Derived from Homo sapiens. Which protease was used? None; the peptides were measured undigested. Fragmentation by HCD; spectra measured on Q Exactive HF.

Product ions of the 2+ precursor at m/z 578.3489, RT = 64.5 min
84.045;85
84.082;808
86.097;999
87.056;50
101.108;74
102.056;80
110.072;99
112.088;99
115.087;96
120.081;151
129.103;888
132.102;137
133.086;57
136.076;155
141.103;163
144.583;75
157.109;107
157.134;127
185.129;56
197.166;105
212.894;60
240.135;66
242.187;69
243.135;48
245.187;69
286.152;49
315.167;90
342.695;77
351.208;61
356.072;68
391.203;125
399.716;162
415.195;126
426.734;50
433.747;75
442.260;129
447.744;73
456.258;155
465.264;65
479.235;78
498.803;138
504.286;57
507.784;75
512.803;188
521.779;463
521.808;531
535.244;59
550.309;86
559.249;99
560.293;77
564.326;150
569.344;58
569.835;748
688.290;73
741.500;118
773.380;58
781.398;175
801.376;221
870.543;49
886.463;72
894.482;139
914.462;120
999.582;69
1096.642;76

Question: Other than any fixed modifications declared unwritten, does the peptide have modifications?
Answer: Nope.

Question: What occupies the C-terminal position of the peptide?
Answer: Leucine or isoleucine (L/I)

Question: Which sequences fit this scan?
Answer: REEIRNIIL
Reliability: 99%

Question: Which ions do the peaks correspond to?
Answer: imm E-H2O 84.05; imm L/I 86.10; imm N 87.06; imm E 102.06; imm R-NH3 112.09; y1 132.10; y2 245.19; b2 286.15; b5++ 342.70; b6-NH3++ 391.20; b6++ 399.72; b3 415.20; b7-NH3++ 447.74; b7++ 456.26; b8-NH3++ 504.29; b8++ 512.80; precursor-H2O++ 569.34; precursor-NH3++ 569.84; y6 741.50; b6-NH3 781.40; y7 870.54; b7-NH3 894.48; y8 999.58

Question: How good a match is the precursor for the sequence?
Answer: The calculated m/z comes out at 578.3459, for an error of +5.3 ppm.

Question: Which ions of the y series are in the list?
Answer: y1, y2, y6, y7 and y8.

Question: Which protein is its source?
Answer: Sentrin-specific protease 6 (SENP6, Q9GZR1), residues 1068 to 1076.

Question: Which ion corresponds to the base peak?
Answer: Ion: imm L/I. m/z: 86.097. Corresponds to the immonium ion of leucine or isoleucine.